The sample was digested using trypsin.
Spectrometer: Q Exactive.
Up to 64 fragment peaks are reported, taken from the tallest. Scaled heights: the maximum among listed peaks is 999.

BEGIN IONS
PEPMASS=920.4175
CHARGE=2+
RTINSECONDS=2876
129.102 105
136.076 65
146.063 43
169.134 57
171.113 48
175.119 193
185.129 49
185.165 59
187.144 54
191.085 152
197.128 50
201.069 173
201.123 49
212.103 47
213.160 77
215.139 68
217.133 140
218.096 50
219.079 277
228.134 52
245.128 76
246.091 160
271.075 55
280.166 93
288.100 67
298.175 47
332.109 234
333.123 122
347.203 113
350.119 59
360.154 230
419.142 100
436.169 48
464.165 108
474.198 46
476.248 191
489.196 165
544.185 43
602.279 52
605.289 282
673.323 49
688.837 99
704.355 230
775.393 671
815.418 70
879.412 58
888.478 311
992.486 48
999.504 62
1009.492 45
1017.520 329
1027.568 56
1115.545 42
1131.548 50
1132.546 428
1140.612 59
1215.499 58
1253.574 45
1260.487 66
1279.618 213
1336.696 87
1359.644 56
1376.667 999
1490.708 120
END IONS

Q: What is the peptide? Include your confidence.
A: MSMNPFDEIAVEEATR
ID confidence: high

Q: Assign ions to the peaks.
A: [(171.113, "int(AV)"), (175.119, "y1+"), (185.129, "int(IA)"), (191.085, "a2+"), (201.069, "b2-H2O+"), (212.103, "int(NP)"), (217.133, "int(PF-CO)"), (218.096, "int(MN-CO)"), (219.079, "b2+"), (245.128, "int(PF)"), (246.091, "int(MN)"), (332.109, "b3-H2O+"), (333.123, "int(SMN)"), (347.203, "y3+"), (350.119, "b3+"), (360.154, "int(PFD)"), (436.169, "a4+"), (464.165, "b4+"), (474.198, "int(NPFD)"), (476.248, "y4+"), (489.196, "int(PFDE)"), (544.185, "b5-NH3+"), (602.279, "int(PFDEI)"), (605.289, "y5+"), (673.323, "int(PFDEIA)"), (688.837, "y12++"), (704.355, "y6+"), (775.393, "y7+"), (888.478, "y8+"), (999.504, "y9-H2O+"), (1017.520, "y9+"), (1132.546, "y10+"), (1279.618, "y11+"), (1359.644, "y12-NH3+"), (1376.667, "y12+"), (1490.708, "y13+")]

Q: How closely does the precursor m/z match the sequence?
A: The calculated m/z is 920.4162, so the error is +1.4 ppm.

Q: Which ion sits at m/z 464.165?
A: That's b4+ at m/z 464.165, in other words the first 4 residues (MSMN), charge 1+.

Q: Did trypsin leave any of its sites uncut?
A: No missed cleavages.